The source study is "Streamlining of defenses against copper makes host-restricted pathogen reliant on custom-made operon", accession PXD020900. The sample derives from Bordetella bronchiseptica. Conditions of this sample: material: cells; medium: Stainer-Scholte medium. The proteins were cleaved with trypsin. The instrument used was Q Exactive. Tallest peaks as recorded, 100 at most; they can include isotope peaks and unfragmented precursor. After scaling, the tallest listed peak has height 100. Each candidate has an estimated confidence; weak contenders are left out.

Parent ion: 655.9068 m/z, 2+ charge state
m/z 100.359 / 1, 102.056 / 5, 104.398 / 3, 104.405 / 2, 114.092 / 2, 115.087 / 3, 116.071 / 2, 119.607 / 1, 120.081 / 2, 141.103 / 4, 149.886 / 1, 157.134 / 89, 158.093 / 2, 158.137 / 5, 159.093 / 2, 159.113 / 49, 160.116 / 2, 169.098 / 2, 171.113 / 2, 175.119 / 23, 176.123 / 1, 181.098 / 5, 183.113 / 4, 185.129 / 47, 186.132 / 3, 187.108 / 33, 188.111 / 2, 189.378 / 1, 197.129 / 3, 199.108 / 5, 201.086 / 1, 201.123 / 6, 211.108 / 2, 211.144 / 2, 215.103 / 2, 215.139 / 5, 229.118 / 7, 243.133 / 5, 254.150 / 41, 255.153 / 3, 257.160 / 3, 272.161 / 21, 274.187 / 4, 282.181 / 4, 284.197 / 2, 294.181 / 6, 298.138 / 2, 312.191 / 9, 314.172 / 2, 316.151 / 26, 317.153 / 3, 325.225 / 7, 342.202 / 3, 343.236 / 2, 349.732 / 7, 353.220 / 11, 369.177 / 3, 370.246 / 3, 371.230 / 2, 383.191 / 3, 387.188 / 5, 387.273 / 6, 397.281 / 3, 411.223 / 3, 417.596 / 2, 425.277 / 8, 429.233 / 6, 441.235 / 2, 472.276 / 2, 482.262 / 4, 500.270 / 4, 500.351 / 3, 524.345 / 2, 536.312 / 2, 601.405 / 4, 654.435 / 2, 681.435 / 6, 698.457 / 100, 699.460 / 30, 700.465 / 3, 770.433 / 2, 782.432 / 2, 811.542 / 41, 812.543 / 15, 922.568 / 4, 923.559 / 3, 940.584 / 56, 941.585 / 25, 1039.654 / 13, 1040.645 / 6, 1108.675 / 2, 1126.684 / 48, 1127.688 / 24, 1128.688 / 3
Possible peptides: {"AISVELPTILVR": "99%"}
Monoisotopic mass: 1309.7969 Da | Precursor mass error: +1.6 ppm | Bond coverage: 9 of 11 | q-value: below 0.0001 | Organism: Bordetella bronchiseptica | Measured neutral mass: 1309.799 Da | Stretches of unproven order: A1-I2, T8-I9
Assignments: 102.06 E immonium, 157.13 a2, 158.09 y1-NH3, 158.14 a2 M+1, 159.11 internal-SV-CO, 160.12 internal-SV-CO M+1, 169.10 internal-SV-H2O, 171.11 internal-PT-CO, 175.12 y1, 176.12 y1 M+1, 181.10 internal-PT-H2O, 183.11 internal-IS-H2O, 185.13 b2, 186.13 b2 M+1, 187.11 internal-SV, 188.11 internal-SV M+1, 197.13 internal-TI-H2O, 199.11 internal-PT, 201.12 internal-IS, 211.11 internal-VE-H2O, 211.14 internal-LP, 215.14 internal-TI, 229.12 internal-VE, 243.13 internal-EL, 254.15 b3-H2O, 255.15 b3-H2O M+1, 257.16 y2-NH3, 272.16 b3, 274.19 y2, 294.18 internal-LPT-H2O, 298.14 internal-SVE-H2O, 312.19 internal-LPT, 316.15 internal-SVE, 317.15 internal-SVE M+1, 342.20 internal-VEL, 343.24 a4, 349.73 y6++, 353.22 b4-H2O, 370.25 y3-NH3, 371.23 b4, 387.27 y3, 425.28 internal-LPTI, 429.23 internal-ISVE, 441.24 internal-ELPT, 472.28 a5, 482.26 b5-H2O, 500.27 b5, 524.35 internal-PTILV, 601.41 y5, 681.44 y6-NH3, 698.46 y6, 699.46 y6 M+1, 700.47 y6 M+2, 811.54 y7, 812.54 y7 M+1, 922.57 y8-H2O, 923.56 y8-NH3, 940.58 y8, 941.59 y8 M+1, 1039.65 y9, 1108.68 y10-H2O, 1126.68 y10, 1127.69 y10 M+1, 1128.69 y10 M+2